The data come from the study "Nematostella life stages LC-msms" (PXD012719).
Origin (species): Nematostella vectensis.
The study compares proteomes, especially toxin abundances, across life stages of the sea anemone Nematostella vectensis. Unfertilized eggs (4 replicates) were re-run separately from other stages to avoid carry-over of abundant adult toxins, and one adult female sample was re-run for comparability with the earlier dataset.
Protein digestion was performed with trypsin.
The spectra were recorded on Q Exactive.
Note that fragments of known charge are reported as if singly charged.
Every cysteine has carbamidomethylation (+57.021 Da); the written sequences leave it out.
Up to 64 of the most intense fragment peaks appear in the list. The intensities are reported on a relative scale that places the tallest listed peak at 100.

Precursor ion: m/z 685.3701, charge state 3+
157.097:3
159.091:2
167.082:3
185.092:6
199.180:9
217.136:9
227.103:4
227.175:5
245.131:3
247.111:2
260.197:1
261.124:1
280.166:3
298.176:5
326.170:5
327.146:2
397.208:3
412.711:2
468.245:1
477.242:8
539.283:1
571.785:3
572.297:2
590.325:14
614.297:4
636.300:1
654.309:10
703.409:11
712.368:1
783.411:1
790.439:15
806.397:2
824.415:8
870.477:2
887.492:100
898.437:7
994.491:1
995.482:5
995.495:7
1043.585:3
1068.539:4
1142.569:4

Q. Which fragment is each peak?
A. 477.242 y4, 590.325 y5, 703.409 y6, 790.439 y7, 887.492 y8, 1043.585 y10, 245.131 b2, 712.368 b7, 783.411 b8, 898.437 b9, 1068.539 b11, 217.136 a2, 157.097 int(GV), 167.082 int(PS-H2O), 185.092 int(PS), 199.180 int(II-CO), 227.103 int(PE), 227.175 int(II), 280.166 int(PSI-H2O), 298.176 int(PSI), 326.170 int(PEV), 397.208 int(PEVA), 468.245 int(PEVAA), 539.283 int(PEVAAA)

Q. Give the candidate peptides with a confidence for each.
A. {"MLPEVAAADLGVPSIITNSR": "near certain, 99%"}

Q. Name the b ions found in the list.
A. b2, b7, b8, b9 and b11.